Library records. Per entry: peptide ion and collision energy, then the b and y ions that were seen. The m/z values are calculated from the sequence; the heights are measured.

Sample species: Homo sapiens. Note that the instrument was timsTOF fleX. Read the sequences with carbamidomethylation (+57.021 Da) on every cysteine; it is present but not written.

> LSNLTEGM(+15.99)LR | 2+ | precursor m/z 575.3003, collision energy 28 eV
```
722.35;47.4 <y6>
862.40;34.2 <b8>
949.48;84.9 <y8>
975.48;40.8 <b9>
1036.51;100.0 <y9>
```

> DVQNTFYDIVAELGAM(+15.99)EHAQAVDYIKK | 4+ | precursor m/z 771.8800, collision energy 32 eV
```
343.16;39.8 <b3>
457.20;28.3 <b4>
551.36;32.5 <y4>
558.25;54.2 <b5>
651.35;44.0 <y11^2>
666.38;24.7 <y5>
705.32;24.7 <b6>
724.86;36.1 <y12^2>
760.38;67.5 <y13^2>
765.45;34.9 <y6>
788.89;95.2 <y14^2>
845.44;49.4 <y15^2>
868.38;18.7 <b7>
909.96;57.2 <y16^2>
945.47;100.0 <y17^2>
964.55;26.5 <y8>
983.41;42.8 <b8>
995.01;57.2 <y18^2>
1035.58;16.9 <y9>
1051.55;27.1 <y19^2>
1096.49;33.1 <b9>
1190.60;45.8 <y21^2>
1195.56;19.9 <b10>
1266.60;6.0 <b11>
1267.58;11.4 <b23^2>
1395.64;34.3 <b12>
```

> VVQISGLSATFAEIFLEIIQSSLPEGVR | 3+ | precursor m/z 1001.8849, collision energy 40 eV
```
527.32;19.0 <b5>
557.30;62.9 <y5>
670.39;20.7 <y6>
720.91;100.0 <y13^2>
757.42;50.0 <y7>
794.44;39.6 <y14^2>
844.45;45.7 <y8>
956.54;66.4 <b10>
972.51;7.8 <y9>
1024.56;57.8 <y18^2>
1085.59;50.9 <y10>
1303.69;35.4 <b13>
1339.23;36.2 <y25^2>
1587.87;38.8 <y14>
```

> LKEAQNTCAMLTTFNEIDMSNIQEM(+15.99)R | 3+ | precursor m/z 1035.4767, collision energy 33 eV
```
322.15;33.7 <y2>
451.20;23.3 <y3>
579.26;27.9 <y4>
630.81;75.6 <b11^2>
691.31;80.2 <y11^2>
692.34;29.1 <y5>
785.42;20.9 <b7>
805.39;100.0 <b14^2>
806.38;65.1 <y6>
872.39;58.2 <y14^2>
893.41;50.0 <y7>
926.93;98.8 <b16^2>
979.45;55.8 <y16^2>
983.47;74.4 <b17^2>
1024.46;61.6 <y8>
1040.99;48.8 <b18^2>
1080.49;74.4 <y18^2>
1106.51;11.6 <b19^2>
1139.48;54.6 <y9>
1147.52;14.0 <b10>
1150.02;64.0 <b20^2>
1252.57;10.5 <y10>
1263.59;59.3 <b22^2>
1327.62;23.3 <b23^2>
1465.66;38.4 <b25^2>
```

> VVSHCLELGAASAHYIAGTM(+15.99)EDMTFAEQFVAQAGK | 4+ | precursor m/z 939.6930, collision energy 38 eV
```
275.17;23.3 <y3>
403.23;60.0 <y4>
474.27;47.8 <y5>
533.77;60.0 <b10^2>
573.34;80.0 <y6>
696.35;12.2 <b6>
716.85;63.3 <b14^2>
720.40;74.5 <y7>
798.39;46.7 <b15^2>
825.39;54.4 <b7>
848.46;63.3 <y8>
854.93;64.5 <b16^2>
890.45;81.1 <b17^2>
918.96;64.5 <b18^2>
969.48;53.3 <b19^2>
977.51;42.2 <y9>
1024.46;35.5 <y19^2>
1043.00;74.5 <b20^2>
1048.54;100.0 <y10>
1137.57;53.3 <b11>
1165.03;50.0 <b22^2>
1195.61;26.7 <y11>
1231.06;63.3 <y22^2>
1281.08;56.7 <b24^2>
1296.66;10.0 <y12>
1542.73;10.0 <y14>
```

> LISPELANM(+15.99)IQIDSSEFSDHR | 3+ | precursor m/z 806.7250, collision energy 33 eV
```
314.21;35.8 <b3>
427.20;60.2 <y3>
514.24;38.2 <y4>
653.39;50.4 <b6>
661.31;7.3 <y5>
877.38;7.3 <y7>
883.39;15.4 <y15^2>
939.94;46.3 <y16^2>
985.50;28.5 <b9>
1052.98;24.4 <y18^2>
1096.50;36.6 <y19^2>
1153.04;100.0 <y20^2>
1320.58;11.4 <y11>
```

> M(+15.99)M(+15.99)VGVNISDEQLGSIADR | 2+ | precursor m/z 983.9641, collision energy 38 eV
```
474.27;69.1 <y4>
550.24;100.0 <b5>
618.32;87.3 <y6>
664.28;41.8 <b6>
731.40;16.4 <y7>
864.40;92.7 <b8>
988.51;89.1 <y9>
1190.56;54.5 <y11>
```

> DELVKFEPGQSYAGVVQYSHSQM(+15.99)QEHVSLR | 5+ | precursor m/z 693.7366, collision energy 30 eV
```
245.08;67.1 <b2>
358.16;63.4 <b3>
375.24;30.5 <y3>
431.22;76.8 <b7^2>
457.23;87.8 <b4>
474.30;80.5 <y4>
479.75;63.4 <b8^2>
572.28;52.4 <y9^2>
572.29;53.7 <b10^2>
585.32;54.9 <b5>
615.80;47.6 <y10^2>
615.80;80.5 <b11^2>
684.33;74.4 <y11^2>
727.84;90.2 <y12^2>
732.39;24.4 <b6>
740.40;59.8 <y6>
809.38;47.6 <y13^2>
810.90;51.2 <b15^2>
861.44;65.9 <b7>
873.40;90.2 <y14^2>
922.94;96.3 <y15^2>
1000.98;72.0 <y17^2>
1015.50;50.0 <y8>
1015.51;50.0 <b9>
1036.50;100.0 <y18^2>
1143.56;69.5 <y9>
1143.57;11.0 <b10>
1161.56;69.5 <b21^2>
1230.59;63.4 <y10>
1230.60;45.1 <b11>
1393.66;36.6 <b12>
1504.72;56.1 <y26^2>
```

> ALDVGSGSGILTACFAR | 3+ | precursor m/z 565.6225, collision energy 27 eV
```
246.16;29.1 <y2>
300.16;57.5 <b3>
393.22;40.2 <y3>
419.72;100.0 <y7^2>
456.25;35.4 <b5>
543.28;30.7 <b6>
553.26;63.8 <y4>
600.30;15.0 <b7>
624.29;66.9 <y5>
648.82;26.8 <y13^2>
698.36;43.3 <y14^2>
725.34;68.5 <y6>
744.35;45.7 <b9>
755.87;25.2 <y15^2>
838.42;52.7 <y7>
857.44;31.5 <b10>
951.51;37.0 <y8>
970.52;36.2 <b11>
1008.53;20.5 <y9>
1152.58;27.6 <y11>
1296.64;7.1 <y13>
```

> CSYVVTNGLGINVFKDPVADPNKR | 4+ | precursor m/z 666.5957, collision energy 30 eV
```
400.22;20.6 <y7^2>
411.13;38.6 <b3>
417.26;33.3 <y3>
448.75;28.1 <y8^2>
510.20;38.6 <b4>
514.31;48.1 <y4>
570.31;39.7 <y10^2>
609.27;25.9 <b5>
629.34;17.5 <y5>
643.85;27.0 <y11^2>
693.38;20.1 <y12^2>
700.37;4.8 <y6>
710.32;13.2 <b6>
750.40;38.6 <y13^2>
799.44;27.5 <y7>
806.94;32.3 <y14^2>
835.45;100.0 <y15^2>
881.38;27.5 <b8>
896.49;5.8 <y8>
920.51;25.9 <y17^2>
932.97;4.8 <b17^2>
977.53;23.3 <y18^2>
1011.52;41.3 <y9>
1028.05;5.3 <y19^2>
1077.59;25.4 <y20^2>
1139.62;18.5 <y10>
```

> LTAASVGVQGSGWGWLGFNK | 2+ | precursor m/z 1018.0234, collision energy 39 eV
```
261.16;13.5 <y2>
286.18;23.5 <b3>
357.21;38.6 <b4>
408.22;15.9 <y3>
444.25;50.2 <b5>
465.25;51.0 <y4>
543.31;100.0 <b6>
578.33;78.9 <y5>
600.34;54.2 <b7>
699.40;73.3 <b8>
764.41;30.7 <y6>
821.43;55.8 <y7>
827.46;63.7 <b9>
884.48;51.0 <b10>
971.52;29.1 <b11>
1007.51;29.5 <y8>
1028.54;26.3 <b12>
1064.53;24.3 <y9>
1151.56;30.3 <y10>
1208.58;54.2 <y11>
1214.62;44.6 <b13>
1271.64;7.6 <b14>
1336.64;33.5 <y12>
1435.71;20.3 <y13>
1457.72;27.9 <b15>
1492.73;41.4 <y14>
1570.80;8.0 <b16>
1591.80;3.6 <y15>
1627.82;12.7 <b17>
```